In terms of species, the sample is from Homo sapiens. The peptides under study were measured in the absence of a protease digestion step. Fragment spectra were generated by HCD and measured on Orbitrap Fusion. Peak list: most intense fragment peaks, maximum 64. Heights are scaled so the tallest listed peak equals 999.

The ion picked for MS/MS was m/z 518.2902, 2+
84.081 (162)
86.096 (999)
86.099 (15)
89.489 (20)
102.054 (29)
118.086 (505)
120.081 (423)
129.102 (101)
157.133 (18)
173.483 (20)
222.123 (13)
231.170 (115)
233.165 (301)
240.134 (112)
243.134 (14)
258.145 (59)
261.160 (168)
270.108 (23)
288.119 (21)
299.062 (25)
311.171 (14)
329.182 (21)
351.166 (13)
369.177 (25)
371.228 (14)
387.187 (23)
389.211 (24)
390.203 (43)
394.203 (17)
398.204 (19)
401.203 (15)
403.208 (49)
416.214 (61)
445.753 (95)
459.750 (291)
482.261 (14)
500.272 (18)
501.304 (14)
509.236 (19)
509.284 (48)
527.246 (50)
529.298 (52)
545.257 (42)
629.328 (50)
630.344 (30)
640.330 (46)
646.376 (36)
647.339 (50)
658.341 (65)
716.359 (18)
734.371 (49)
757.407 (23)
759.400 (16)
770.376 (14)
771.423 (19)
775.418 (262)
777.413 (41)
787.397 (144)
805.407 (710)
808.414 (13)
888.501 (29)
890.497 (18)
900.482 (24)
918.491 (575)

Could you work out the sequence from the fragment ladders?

The precursor has m/z 518.2902 and charge 2+, which gives a neutral mass of 1034.566 Da.

The y ions, taken from the C-terminus, build up from water plus a proton (19.018):
y1 118.086: +99.068 = V
y2 231.170: +113.084 = L/I
y? 646.376: +415.206 = an unread stretch
y? 775.418: +129.042 = E
y? 888.501: +113.083 = L/I
Subtracting the last y ion from MH+: 147.07 = F

We read the b series from the N-terminus, starting from a proton (1.007):
b2 261.160: +260.153 = tentatively F + L/I, order unknown
b3 390.203: +129.043 = E
b5 647.339: +257.136 = tentatively A + W, or E + K, or R + T, order unknown
b6 734.371: +87.032 = S
b7 805.407: +71.036 = A
b8 918.491: +113.084 = L/I
Step from the last b ion to MH+ less water: 99.07 = V

What the steps support is FLE[257.136 Da]SALV; they leave the rest open. L stands for leucine or isoleucine, which have the same mass.

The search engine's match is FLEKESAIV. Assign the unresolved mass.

- KE: calculated 257.138, observed 257.136
Its calculated mass is 1034.565 Da, and the precursor gives 1034.566.

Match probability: 99%
Explained peaks: 86.096 -> imm L/I; 805.407 -> b7; 918.491 -> b8; 118.086 -> y1; 120.081 -> imm F; 233.165 -> a2; 459.750 -> b8(2+); 775.418 -> y7; 261.160 -> b2; 84.081 -> imm K-NH3; 787.397 -> b7-H2O; 231.170 -> y2; 240.134 -> internal-EK-H2O; 416.214 -> internal-KESA; 258.145 -> internal-EK; 629.328 -> b5-H2O; 647.339 -> b5; 403.208 -> b7(2+); 734.371 -> b6; 509.284 -> parent-H2O(2+); 390.203 -> b3; 777.413 -> a7; 646.376 -> y6; 888.501 -> y8; 102.054 -> imm E; 369.177 -> internal-EKE-H2O; 900.482 -> b8-H2O; 757.407 -> y7-H2O; 270.108 -> internal-ESA-H2O; 387.187 -> internal-EKE; 288.119 -> internal-ESA; 500.272 -> y5-H2O; 716.359 -> b6-H2O; 890.497 -> a8; 394.203 -> b7-H2O(2+); 401.203 -> internal-ESAI; 371.228 -> y4-H2O; 243.134 -> internal-LE